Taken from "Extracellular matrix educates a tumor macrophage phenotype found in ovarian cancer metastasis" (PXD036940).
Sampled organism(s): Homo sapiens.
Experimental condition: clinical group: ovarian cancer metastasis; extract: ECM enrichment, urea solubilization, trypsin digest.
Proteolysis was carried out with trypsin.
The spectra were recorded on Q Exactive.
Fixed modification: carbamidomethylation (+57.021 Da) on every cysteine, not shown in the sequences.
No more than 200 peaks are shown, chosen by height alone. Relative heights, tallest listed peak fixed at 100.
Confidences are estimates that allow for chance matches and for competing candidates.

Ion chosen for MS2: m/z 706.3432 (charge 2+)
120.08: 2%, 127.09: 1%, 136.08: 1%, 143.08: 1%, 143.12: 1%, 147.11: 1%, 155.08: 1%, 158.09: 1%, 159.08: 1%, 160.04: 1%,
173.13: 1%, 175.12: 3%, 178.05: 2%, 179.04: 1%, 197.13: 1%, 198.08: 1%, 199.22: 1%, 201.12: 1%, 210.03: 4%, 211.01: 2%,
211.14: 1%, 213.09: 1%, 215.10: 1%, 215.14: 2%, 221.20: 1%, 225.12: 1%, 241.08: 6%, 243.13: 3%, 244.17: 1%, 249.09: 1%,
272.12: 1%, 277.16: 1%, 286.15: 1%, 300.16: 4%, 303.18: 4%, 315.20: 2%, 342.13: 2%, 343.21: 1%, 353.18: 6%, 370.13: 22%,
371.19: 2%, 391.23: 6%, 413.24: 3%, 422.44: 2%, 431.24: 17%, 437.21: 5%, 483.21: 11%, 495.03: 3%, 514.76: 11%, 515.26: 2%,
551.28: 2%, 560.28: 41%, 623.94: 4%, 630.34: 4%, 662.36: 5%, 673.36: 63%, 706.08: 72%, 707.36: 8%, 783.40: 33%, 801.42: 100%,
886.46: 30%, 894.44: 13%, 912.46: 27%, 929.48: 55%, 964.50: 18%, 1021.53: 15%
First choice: (pyro)-QEELQQLEQQR (very high)
PTMs: cyclisation to pyroglutamate on the N-terminus | Formula: C58H94N18O23 | Error: -1.5 ppm | Cleavages seen: 9 of 10 | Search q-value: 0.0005 | Protein match: Plectin (PLEC, Q15149) | Location: 2707-2717 | Measured neutral mass: 1410.672 Da
Fragment ions: 158.09: y1-NH3 | 175.12: y1 | 213.09: a2 | 215.14: int(EL-CO) | 225.12: int(EL-H2O) | 241.08: b2 | 243.13: int(EL) | 286.15: y2-NH3 | 303.18: y2 | 342.13: a3 | 353.18: int(ELQ-H2O) | 370.13: b3 | 371.19: int(ELQ) | 431.24: y3 | 483.21: b4 | 560.28: y4 | 673.36: y5 | 783.40: y6-H2O | 801.42: y6 | 912.46: y7-NH3 | 929.48: y7